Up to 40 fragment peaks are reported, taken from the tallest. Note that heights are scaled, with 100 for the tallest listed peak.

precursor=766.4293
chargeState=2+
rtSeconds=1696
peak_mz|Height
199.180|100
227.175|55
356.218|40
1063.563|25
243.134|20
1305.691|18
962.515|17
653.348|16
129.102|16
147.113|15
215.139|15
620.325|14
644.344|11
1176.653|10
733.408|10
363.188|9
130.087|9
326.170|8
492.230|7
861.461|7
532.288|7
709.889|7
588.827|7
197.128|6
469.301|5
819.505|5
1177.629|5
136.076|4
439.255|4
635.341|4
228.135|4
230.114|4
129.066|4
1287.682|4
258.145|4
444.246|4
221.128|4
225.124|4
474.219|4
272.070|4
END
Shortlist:
#1 IIELTTQLKESEK 99%
PTMs: none | Formula: C67H118N16O24 | Calculated mass: 1530.8505 Da | Precursor error: -4.2 ppm | Share of listed intensity explained: 91% | Bond coverage: 11 of 12 | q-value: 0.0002 | Observed mass: 1530.844 Da | Order taken from the database: S11-E12
Fragment assignments: 129.10 is y(1)-18 | 130.09 is y(1)-17 | 147.11 is y(1) | 197.13 is int LT-18 | 199.18 is a(2) | 215.14 is int LT | 225.12 is int IE-18 | 227.18 is b(2) | 230.11 is int TQ | 243.13 is int IE | 258.15 is y(2)-18 | 356.22 is b(3) | 363.19 is y(3) | 444.25 is int LTTQ | 469.30 is b(4) | 474.22 is y(4)-18 | 492.23 is y(4) | 532.29 is y(9)(2+) | 588.83 is y(10)(2+) | 620.33 is y(5) | 644.34 is y(11)-18(2+) | 653.35 is y(11)(2+) | 709.89 is y(12)(2+) | 733.41 is y(6) | 861.46 is y(7) | 962.52 is y(8) | 1063.56 is y(9) | 1176.65 is y(10) | 1287.68 is y(11)-18 | 1305.69 is y(11)

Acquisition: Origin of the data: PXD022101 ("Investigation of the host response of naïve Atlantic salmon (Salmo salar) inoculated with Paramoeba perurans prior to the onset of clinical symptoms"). Source organism: Salmo salar. Serum diluted in Tris/SDS buffer, reduced with DTT, FASP clean-up, iodoacetamide alkylation, trypsin digestion, C18 StageTip desalting; 60 min C18 nanoLC gradient, Q Exactive data-dependent top-12 HCD, label-free. Peptides were generated by digestion with trypsin. The measurements used Q Exactive as the mass spectrometer and HCD for fragmentation.